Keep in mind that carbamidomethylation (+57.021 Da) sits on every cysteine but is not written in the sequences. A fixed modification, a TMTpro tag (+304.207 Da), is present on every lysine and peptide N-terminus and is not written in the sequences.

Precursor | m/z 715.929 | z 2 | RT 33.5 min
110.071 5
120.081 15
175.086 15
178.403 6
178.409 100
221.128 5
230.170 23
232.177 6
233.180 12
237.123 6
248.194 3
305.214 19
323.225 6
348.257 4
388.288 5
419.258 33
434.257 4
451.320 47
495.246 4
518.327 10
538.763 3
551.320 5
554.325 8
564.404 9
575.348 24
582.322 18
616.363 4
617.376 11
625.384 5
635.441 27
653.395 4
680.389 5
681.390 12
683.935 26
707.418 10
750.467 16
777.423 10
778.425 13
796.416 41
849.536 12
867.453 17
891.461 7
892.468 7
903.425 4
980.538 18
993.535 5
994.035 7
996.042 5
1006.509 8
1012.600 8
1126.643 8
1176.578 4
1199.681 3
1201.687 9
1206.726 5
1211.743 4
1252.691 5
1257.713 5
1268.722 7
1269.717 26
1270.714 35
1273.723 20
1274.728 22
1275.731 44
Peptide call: NYVDALK
Chance of being right: 99%
Molecular formula: C53[13C]14H109N11[15N]4O18
Matched intensity: 34%
Residues the ladder does not order: none
Ions assigned:
y(1): 451.32
b(4): 796.42
b(1): 419.26
y(3): 635.44
tag ion: 305.21
b(6): 980.54
b(2): 582.32
b(5): 867.45
y(4): 750.47
b(3): 681.39
y(5): 849.54
precursor-NH3^2: 707.42
y(2): 564.40
y(6): 1012.60
a(2): 554.33
a(3): 653.40

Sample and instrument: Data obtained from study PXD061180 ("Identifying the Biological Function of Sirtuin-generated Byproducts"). The biological source of the sample is Homo sapiens. Sample conditions: strain: HCT116; material: cell lysate; extract: soluble fraction after 48-58 °C heat gradient; multiplexed treatments: water control, O-acetyl-ADP-ribose, ADP-ribose, nicotinamide, NAD, AMP (1 mM each). Proteins were subjected to digestion with trypsin. The instrument was Orbitrap Fusion Lumos, and the fragmentation method was HCD.